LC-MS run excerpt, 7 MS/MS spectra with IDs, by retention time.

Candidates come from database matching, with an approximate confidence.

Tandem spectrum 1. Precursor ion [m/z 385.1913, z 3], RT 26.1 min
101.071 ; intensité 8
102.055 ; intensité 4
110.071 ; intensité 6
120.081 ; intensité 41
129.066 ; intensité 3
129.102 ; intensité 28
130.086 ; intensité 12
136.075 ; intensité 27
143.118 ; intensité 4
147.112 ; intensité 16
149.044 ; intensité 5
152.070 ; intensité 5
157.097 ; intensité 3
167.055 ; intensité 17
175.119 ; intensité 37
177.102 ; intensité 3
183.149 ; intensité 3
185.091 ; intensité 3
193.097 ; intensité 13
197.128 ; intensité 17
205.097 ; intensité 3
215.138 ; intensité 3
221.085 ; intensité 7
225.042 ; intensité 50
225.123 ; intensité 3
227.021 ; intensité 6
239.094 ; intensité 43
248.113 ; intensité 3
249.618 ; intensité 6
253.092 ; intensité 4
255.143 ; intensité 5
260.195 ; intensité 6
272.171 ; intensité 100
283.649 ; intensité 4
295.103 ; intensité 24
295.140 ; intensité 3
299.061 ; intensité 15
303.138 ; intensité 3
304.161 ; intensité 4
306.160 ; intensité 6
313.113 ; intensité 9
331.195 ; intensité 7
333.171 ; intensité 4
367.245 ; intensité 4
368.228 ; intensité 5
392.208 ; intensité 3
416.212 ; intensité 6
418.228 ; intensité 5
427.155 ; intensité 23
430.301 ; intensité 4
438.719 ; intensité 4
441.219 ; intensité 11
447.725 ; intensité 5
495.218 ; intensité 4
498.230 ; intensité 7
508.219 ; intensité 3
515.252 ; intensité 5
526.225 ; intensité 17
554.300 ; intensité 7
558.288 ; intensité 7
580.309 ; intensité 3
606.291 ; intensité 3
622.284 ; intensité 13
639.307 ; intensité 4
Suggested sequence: SSHDVLQDPR [0.99]
Matched peaks: 101.071 = Imm-Q | 110.071 = Imm-H | 175.119 = y1 | 249.618 = y4-NH3^2 | 255.143 = y2-NH3 | 272.171 = y2 | 306.160 = y5-NH3^2 | 427.155 = b4 | 498.230 = y4-NH3 | 515.252 = y4 | 526.225 = b5 | 639.307 = b6

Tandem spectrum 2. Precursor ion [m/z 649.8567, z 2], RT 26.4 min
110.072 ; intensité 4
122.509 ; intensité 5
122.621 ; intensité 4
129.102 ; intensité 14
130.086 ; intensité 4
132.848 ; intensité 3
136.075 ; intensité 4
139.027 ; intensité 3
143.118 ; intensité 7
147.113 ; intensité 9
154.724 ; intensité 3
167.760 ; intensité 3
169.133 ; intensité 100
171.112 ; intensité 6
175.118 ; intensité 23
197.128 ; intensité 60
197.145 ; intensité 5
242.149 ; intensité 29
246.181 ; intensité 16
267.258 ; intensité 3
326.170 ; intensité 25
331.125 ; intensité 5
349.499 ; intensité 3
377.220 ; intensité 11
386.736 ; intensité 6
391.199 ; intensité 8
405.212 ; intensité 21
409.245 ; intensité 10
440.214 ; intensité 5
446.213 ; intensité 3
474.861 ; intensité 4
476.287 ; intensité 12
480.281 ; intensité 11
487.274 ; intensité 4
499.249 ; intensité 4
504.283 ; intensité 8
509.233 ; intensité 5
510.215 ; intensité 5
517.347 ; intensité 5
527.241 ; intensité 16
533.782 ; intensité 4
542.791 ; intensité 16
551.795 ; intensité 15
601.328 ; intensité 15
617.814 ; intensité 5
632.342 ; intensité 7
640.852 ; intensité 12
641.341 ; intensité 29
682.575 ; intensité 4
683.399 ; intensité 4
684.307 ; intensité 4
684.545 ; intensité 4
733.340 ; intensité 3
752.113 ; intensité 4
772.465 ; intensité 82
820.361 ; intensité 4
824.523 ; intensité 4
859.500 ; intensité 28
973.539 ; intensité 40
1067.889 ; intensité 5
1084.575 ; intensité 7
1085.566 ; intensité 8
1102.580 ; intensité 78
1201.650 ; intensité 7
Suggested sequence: PVENSPASTLKR [0.99]
Matched peaks: 169.133 = a2 | 175.118 = y1 | 197.128 = b2 | 326.170 = b3 | 331.125 = internal ENS | 386.736 = y7^2 | 440.214 = b4 | 487.274 = y9^2 | 499.249 = a5 | 509.233 = b5-H2O | 510.215 = b5-NH3 | 517.347 = y4 | 527.241 = b5 | 542.791 = y10-H2O^2 | 551.795 = y10^2 | 601.328 = y11^2 | 640.852 = precursor-H2O^2 | 641.341 = precursor-NH3^2 | 772.465 = y7 | 859.500 = y8 | 973.539 = y9 | 1084.575 = y10-H2O | 1102.580 = y10 | 1201.650 = y11

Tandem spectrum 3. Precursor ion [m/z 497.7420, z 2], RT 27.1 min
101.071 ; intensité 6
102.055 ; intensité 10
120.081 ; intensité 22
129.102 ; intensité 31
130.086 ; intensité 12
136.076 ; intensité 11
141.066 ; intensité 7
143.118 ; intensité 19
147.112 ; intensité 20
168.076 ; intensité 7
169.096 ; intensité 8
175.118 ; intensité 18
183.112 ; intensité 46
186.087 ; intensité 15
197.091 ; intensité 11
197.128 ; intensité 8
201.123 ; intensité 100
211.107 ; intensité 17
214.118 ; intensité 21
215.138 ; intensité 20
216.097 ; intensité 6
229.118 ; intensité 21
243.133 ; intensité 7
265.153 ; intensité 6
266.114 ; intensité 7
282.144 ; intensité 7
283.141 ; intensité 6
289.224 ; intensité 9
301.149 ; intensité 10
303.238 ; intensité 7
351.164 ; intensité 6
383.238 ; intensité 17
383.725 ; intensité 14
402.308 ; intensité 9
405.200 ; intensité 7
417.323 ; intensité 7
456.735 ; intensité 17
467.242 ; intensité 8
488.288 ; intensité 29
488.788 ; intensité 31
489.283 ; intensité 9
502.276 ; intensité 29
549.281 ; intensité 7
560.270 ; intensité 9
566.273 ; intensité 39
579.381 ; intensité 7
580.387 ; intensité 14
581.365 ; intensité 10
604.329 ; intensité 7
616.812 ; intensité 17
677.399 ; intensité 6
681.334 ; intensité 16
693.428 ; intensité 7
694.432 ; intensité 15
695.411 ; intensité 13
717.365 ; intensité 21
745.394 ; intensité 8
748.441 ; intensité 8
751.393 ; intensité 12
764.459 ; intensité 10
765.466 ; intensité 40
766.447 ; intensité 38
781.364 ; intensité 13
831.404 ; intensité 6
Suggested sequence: QGPYNM[Oxidation]IR [0.90]
Matched peaks: 101.071 = a1 | 136.076 = Imm-Y | 168.076 = b2-H2O | 175.118 = y1 | 186.087 = b2 | 266.114 = b3-NH3 | 283.141 = b3 | 405.200 = y6^2 | 549.281 = y4 | 745.394 = y6-CH4SO

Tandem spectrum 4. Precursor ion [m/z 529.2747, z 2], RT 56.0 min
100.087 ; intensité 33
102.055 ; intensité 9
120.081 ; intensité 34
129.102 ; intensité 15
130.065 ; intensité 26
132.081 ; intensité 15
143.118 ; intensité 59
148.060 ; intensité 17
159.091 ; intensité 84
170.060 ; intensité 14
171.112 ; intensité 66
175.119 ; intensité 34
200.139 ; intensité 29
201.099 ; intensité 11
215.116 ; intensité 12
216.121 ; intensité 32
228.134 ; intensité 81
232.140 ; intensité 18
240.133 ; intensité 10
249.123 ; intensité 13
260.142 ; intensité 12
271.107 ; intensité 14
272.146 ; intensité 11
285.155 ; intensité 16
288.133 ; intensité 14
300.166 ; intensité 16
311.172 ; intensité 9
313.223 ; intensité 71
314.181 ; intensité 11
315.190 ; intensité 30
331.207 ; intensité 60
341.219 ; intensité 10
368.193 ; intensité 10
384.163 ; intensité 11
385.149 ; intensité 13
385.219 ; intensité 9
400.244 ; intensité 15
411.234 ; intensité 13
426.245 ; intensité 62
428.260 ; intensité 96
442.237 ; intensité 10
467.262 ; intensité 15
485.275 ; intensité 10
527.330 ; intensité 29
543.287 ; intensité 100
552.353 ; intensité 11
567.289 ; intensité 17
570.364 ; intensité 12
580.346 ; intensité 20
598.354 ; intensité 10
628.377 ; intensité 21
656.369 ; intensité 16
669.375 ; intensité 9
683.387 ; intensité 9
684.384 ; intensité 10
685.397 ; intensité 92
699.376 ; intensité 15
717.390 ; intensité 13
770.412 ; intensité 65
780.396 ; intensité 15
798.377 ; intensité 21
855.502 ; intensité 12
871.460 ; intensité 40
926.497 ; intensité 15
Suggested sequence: WTNLPDGVR [0.99]
Matched peaks: 159.091 = Imm-W | 175.119 = y1 | 272.146 = y5^2 | 288.133 = b2 | 314.181 = y3-NH3 | 331.207 = y3 | 384.163 = b3-H2O | 385.149 = b3-NH3 | 543.287 = y5 | 656.369 = y6 | 770.412 = y7 | 871.460 = y8

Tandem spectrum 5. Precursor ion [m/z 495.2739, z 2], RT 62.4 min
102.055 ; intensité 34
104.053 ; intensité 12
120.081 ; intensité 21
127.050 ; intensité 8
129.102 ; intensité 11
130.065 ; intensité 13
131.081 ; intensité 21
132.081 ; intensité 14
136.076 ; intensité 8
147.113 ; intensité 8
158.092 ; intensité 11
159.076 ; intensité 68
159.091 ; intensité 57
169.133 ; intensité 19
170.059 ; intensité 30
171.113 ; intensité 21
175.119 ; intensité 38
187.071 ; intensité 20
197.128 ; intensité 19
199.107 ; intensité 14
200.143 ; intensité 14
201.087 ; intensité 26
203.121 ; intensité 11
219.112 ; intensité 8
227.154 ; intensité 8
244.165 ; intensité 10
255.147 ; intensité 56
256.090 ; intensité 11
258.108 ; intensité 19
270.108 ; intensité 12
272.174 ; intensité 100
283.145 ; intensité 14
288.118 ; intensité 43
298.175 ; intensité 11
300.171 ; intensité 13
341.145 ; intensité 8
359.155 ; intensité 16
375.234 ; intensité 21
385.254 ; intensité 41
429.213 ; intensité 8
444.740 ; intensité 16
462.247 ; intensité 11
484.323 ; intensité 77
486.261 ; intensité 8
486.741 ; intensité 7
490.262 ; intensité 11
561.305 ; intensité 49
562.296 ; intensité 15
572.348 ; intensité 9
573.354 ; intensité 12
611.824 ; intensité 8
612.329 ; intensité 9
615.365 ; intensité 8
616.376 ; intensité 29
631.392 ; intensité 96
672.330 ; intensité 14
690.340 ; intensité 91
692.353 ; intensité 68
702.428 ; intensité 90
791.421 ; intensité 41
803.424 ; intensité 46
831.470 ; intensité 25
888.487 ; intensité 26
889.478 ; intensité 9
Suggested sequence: TGEAFVIPR [0.99]
Matched peaks: 102.055 = Imm-E | 120.081 = Imm-F | 131.081 = a2 | 158.092 = y1-NH3 | 159.076 = b2 | 175.119 = y1 | 187.071 = internal GE | 201.087 = internal EA | 219.112 = internal AF | 255.147 = y2-NH3 | 258.108 = internal GEA | 270.108 = b3-H2O | 272.174 = y2 | 288.118 = b3 | 341.145 = b4-H2O | 359.155 = b4 | 385.254 = y3 | 484.323 = y4 | 631.392 = y5 | 702.428 = y6 | 831.470 = y7 | 888.487 = y8
Probable co-eluting peptide: WLEADLSR/2 at m/z 495.26, with 300.171 = b2 | 375.234 = y3 | 429.213 = b3 | 490.262 = y4 | 690.340 = y6 | 803.424 = y7

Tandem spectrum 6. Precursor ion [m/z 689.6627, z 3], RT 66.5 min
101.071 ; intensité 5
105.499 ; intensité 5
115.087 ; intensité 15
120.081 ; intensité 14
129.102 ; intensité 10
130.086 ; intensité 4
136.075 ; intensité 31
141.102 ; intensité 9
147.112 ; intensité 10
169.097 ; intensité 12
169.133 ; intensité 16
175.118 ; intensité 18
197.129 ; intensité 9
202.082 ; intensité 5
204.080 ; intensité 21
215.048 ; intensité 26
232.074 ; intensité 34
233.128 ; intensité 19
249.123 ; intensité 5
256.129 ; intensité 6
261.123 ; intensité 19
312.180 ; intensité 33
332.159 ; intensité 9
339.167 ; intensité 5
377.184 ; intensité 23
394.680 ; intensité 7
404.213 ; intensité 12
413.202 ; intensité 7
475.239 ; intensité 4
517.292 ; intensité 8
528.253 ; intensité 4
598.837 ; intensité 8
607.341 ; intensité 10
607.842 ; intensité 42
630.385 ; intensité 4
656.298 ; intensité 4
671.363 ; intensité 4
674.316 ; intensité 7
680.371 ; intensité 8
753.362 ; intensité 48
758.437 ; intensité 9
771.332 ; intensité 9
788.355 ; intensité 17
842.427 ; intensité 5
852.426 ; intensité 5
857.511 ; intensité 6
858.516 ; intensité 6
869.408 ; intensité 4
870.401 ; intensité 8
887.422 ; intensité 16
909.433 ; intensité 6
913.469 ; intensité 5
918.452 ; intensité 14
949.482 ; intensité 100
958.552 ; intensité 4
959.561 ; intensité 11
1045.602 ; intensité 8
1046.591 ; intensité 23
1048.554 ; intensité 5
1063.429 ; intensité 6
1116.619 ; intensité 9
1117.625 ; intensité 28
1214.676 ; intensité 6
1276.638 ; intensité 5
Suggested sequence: AC[Carbamidomethyl]PVDTFNNVPVPQTDHR [0.99]
Matched peaks: 101.071 = Imm-Q | 120.081 = Imm-F | 175.118 = y1 | 204.080 = a2 | 232.074 = b2 | 312.180 = y2 | 377.184 = y6^2 | 413.202 = internal PVDT | 475.239 = y8^2 | 528.253 = y4 | 674.316 = internal PVDTFN | 753.362 = y6 | 852.426 = y7 | 918.452 = y16^2 | 949.482 = y8 | 1048.554 = y9 | 1276.638 = y11

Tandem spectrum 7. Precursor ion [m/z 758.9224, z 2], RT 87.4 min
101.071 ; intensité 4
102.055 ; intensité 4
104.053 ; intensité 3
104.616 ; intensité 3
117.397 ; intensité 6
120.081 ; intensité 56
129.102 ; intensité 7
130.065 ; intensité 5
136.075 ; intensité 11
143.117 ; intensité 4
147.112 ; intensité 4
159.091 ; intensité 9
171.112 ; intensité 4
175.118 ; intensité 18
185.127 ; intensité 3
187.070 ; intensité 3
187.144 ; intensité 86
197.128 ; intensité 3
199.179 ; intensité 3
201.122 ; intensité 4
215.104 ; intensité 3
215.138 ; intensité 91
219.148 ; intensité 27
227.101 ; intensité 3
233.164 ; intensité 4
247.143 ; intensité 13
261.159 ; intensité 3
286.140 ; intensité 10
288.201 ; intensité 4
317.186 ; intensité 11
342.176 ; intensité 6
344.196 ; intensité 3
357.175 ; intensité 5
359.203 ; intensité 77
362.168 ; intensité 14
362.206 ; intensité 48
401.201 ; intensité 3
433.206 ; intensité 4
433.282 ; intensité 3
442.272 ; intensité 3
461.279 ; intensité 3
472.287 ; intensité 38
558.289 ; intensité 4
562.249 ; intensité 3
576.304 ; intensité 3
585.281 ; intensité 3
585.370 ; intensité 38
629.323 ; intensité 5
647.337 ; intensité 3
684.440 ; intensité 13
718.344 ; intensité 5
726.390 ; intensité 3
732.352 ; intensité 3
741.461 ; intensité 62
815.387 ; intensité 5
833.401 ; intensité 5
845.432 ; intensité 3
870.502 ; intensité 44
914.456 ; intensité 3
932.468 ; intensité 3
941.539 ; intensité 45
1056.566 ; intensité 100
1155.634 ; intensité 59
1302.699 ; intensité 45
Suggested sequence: TLFVDAEGVLLPSR [0.99]
Matched peaks: 102.055 = Imm-E | 120.081 = Imm-F | 175.118 = y1 | 187.070 = internal DA | 187.144 = a2 | 197.128 = b2-H2O | 215.104 = internal VD | 215.138 = b2 | 219.148 = internal FV-CO | 233.164 = internal LF-CO | 247.143 = internal FV | 261.159 = internal LF | 286.140 = internal VDA | 342.176 = y3-NH3 | 344.196 = b3-H2O | 357.175 = internal AEGV | 359.203 = y3 | 362.168 = internal FVD | 362.206 = b3 | 433.206 = internal FVDA | 433.282 = a4 | 461.279 = b4 | 472.287 = y4 | 558.289 = b5-H2O | 576.304 = b5 | 585.370 = y5 | 629.323 = b6-H2O | 647.337 = b6 | 684.440 = y6 | 741.461 = y7 | 815.387 = b8-H2O | 833.401 = b8 | 870.502 = y8 | 914.456 = b9-H2O | 932.468 = b9 | 941.539 = y9 | 1056.566 = y10 | 1155.634 = y11 | 1302.699 = y12

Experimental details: Origin (species): Marchantia polymorpha. Sample conditions: run type: fraction series; material: thallus with rhizoids; pooled conditions: Tak-1, Tak-2, Mpfer-1, Mpmri-1; extract: strong cation exchange fractionation; fraction: SCX fraction 7. Proteolysis was carried out with trypsin. Fragmentation was carried out by HCD, with Q Exactive Plus as the instrument.